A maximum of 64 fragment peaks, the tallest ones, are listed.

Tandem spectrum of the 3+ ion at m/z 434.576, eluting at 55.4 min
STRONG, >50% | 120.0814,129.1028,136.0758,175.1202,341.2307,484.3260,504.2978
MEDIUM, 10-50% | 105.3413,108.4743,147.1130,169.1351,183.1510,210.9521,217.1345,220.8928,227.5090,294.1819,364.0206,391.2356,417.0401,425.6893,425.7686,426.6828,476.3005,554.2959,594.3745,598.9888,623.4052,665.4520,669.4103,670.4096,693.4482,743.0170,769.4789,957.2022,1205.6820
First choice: RIAYPFYPFK
ID confidence: very strong
Other candidates: n/a
Mods: none; Chemical formula: C67H92N14O13; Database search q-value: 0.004; From protein: Small ribosomal subunit protein mS45 (MRPS35, P53292); Taxon: Saccharomyces cerevisiae; Observed mass: 1300.706 Da
Fragment matches: 147.1130 = y1, 294.1819 = y2, 391.2356 = y3, 554.2959 = y4, 341.2307 = b3, 504.2978 = b4, 129.1028 = y1-H2O, 476.3005 = a4, 120.0814 = imm F, 136.0758 = imm Y

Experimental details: Sample: Saccharomyces cerevisiae. Proteolysis: trypsin. Fragmentation technique: HCD.